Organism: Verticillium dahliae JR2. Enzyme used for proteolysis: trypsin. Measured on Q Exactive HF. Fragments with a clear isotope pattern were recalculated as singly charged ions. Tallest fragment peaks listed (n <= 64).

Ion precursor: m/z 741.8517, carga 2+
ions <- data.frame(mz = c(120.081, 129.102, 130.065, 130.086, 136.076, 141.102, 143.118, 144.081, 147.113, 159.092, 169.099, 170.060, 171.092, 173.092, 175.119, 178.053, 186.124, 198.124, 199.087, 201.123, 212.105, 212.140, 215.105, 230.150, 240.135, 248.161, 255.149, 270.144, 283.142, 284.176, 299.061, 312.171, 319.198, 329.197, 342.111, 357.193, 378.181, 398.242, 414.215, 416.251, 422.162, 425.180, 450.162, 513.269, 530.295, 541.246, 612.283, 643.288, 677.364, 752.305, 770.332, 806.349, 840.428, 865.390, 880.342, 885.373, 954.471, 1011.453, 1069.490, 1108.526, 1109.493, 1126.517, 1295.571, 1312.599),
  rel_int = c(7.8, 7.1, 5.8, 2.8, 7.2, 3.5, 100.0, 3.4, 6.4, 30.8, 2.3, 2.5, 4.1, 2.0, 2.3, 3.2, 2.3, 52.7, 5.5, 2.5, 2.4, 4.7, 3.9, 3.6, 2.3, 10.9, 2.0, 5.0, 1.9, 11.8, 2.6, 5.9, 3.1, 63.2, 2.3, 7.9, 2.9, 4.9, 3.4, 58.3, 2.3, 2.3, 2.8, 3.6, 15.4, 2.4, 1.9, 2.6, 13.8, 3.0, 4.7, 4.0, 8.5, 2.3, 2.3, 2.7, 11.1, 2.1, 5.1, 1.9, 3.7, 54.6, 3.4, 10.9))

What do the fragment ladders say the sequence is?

The precursor has m/z 741.8517 and charge 2+, which gives a neutral mass of 1481.689 Da.

Stepping through the y ions from the C-terminus, beginning from water plus a proton (19.018):
y1 147.113: +128.095 = K
y2 248.161: +101.048 = T
y3 319.198: +71.037 = A
y4 416.251: +97.053 = P
y5 530.295: +114.044 = N
y6 677.364: +147.069 = F
y7 840.428: +163.064 = Y
y8 954.471: +114.043 = N
y9 1069.490: +115.019 = D
y10 1126.517: +57.027 = G
y11 1312.599: +186.082 = W
How far from the last y ion to MH+? 170.10 = L/I with the terminal +57.02

Starting from a proton (1.007), the b series reads from the N-terminus:
b ion 357.193: +356.186 = a stretch of undetermined residues
b ion 414.215: +57.022 = G
b ion 643.288: +229.073 = possibly D + N
b ion 806.349: +163.061 = Y

Record: peptide (cam)-LWGDNYFNPATK, matched; mass 1481.694 Da, calculated. The mass differences alone cannot distinguish L from I.

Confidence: 85%
Peak labels: 147.113 [y1] | 248.161 [y2] | 319.198 [y3] | 416.251 [y4] | 530.295 [y5] | 677.364 [y6] | 840.428 [y7] | 954.471 [y8] | 1069.490 [y9] | 1126.517 [y10] | 1312.599 [y11] | 357.193 [b2] | 414.215 [b3] | 643.288 [b5] | 806.349 [b6] | 129.102 [y1-H2O] | 130.086 [y1-NH3] | 230.150 [y2-H2O] | 398.242 [y4-H2O] | 513.269 [y5-NH3] | 1109.493 [y10-NH3] | 1295.571 [y11-NH3] | 143.118 [a1] | 329.197 [a2] | 141.102 [int(PA-CO)] | 169.099 [int(PA)] | 173.092 [int(AT)] | 212.105 [int(NP)] | 270.144 [int(PAT)] | 283.142 [int(NPA)] | 425.180 [int(NYF)] | 450.162 [int(GDNY)] | 120.081 [immonium F] | 136.076 [immonium Y] | 159.092 [immonium W]